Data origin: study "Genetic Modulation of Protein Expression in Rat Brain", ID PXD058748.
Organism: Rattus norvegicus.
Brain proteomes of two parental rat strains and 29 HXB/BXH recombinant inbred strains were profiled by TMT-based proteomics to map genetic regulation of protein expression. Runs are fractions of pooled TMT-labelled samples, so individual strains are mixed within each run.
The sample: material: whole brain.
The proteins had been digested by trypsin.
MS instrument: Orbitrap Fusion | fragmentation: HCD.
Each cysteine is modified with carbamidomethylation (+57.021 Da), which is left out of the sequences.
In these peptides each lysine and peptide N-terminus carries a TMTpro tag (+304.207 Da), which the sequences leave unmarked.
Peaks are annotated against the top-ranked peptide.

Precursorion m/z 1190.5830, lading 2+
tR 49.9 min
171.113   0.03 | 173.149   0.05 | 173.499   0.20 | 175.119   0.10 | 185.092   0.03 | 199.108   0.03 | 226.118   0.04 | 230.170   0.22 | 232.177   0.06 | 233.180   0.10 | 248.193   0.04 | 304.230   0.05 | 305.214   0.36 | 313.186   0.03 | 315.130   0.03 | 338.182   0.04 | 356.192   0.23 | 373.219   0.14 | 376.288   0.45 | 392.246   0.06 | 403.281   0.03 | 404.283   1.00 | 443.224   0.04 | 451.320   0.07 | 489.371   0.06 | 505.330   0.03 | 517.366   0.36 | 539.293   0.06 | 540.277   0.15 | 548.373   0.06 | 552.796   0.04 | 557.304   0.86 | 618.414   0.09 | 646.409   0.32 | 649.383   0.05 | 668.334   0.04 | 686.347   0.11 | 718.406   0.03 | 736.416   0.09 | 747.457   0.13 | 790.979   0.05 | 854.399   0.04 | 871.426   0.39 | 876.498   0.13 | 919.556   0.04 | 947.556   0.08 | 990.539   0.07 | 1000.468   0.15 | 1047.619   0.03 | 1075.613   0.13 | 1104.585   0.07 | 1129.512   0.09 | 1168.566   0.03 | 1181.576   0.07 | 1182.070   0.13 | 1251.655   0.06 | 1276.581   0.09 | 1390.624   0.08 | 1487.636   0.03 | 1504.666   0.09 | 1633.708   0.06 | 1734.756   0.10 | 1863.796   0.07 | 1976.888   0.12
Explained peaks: 171.113 [PT-CO internal] | 175.119 [y1] | 185.092 [PS internal] | 199.108 [PT internal] | 305.214 [cleaved tag] | 315.130 [EGQ internal] | 356.192 [y3-NH3] | 373.219 [y3] | 376.288 [a1] | 404.283 [b1] | 443.224 [y4-NH3] | 489.371 [a2] | 517.366 [b2] | 539.293 [y5-H2O] | 540.277 [y5-NH3] | 557.304 [y5] | 618.414 [a3] | 646.409 [b3] | 668.334 [y6-H2O] | 686.347 [y6] | 747.457 [b4] | 854.399 [y8-NH3] | 871.426 [y8] | 876.498 [b5] | 990.539 [b6] | 1000.468 [y9] | 1104.585 [b7] | 1129.512 [y10] | 1181.576 [prec-H2O++] | 1182.070 [prec-NH3++] | 1251.655 [b8] | 1276.581 [y11] | 1390.624 [y12] | 1487.636 [y13-NH3] | 1504.666 [y13] | 1633.708 [y14] | 1734.756 [y15] | 1863.796 [y16] | 1976.888 [y17]
Sequences that fit:
1. VLETENNFEEGQEPSPTR [99%]
Modifications: only the fixed ones
Matched intensity: 80%
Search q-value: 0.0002
Source protein: Microtubule-actin cross-linking factor 1 (Macf1, D3ZHV2)
Protein positions: 1882-1899
Species: Rattus norvegicus
Neutral mass: 2379.151 Da